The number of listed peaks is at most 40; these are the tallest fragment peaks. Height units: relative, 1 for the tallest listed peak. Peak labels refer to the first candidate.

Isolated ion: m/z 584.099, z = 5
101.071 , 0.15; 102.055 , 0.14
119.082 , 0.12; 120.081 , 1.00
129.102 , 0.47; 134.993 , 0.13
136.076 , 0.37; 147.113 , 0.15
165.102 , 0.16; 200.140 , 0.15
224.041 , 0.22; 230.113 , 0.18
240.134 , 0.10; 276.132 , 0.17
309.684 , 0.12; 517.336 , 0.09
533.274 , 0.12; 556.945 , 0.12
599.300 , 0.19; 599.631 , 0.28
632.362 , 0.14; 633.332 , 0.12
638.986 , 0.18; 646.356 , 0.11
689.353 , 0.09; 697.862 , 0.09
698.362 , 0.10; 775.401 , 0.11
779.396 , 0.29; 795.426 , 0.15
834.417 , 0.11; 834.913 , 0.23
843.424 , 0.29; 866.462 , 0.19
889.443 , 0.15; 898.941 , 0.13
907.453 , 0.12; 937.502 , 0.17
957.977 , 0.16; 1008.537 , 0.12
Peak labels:
147.113	y1
517.336	y4
632.362	y5
795.426	y6
866.462	y7
937.502	y8
1008.537	y9
697.862	y12²⁺
779.396	y13²⁺
843.424	y14²⁺
907.453	y15²⁺
957.977	y16²⁺
638.986	y16³⁺
276.132	b2
533.274	b4
646.356	b5
775.401	b6
889.443	b7
129.102	y1-H2O
689.353	y12-NH3²⁺
834.417	y14-H2O²⁺
834.913	y14-NH3²⁺
898.941	y15-NH3²⁺
200.140	KA internal
230.113	TQ internal
101.071	Q immonium
102.055	E immonium
120.081	F immonium
136.076	Y immonium
698.362	y12²⁺ 13C
Possible peptides:
1. FQKEIENLTQQYEEKAAAYDKLEK	0.99
Modifications: none | Formula: C130H202N32O44 | Backbone bonds with an ion: 17 of 23 | Source protein: Myosin-11 (MYH11, P35749) | Position in protein: 1397-1420 | Neutral mass: 2915.459 Da

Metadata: The sample was sourced from Homo sapiens. Deep proteome mapping of normal healthy human ureter tissue. Whole-tissue protein extract was prefractionated by OFFGel isoelectric focusing into 12 fractions, each digested and analysed separately, and the resulting proteome was compared qualitatively with urine, urinary exosome, kidney, bladder and prostate databases. Sample details: run type: fraction series; material: ureter tissue; clinical group: healthy; extract: whole tissue protein extract, OFFGel isoelectric focusing prefractionation, tryptic digest; method: Q Exactive, 120 min reversed-phase gradient, DDA; fraction: OFFGel fraction 4. The sample was digested using trypsin. Frag. method: HCD.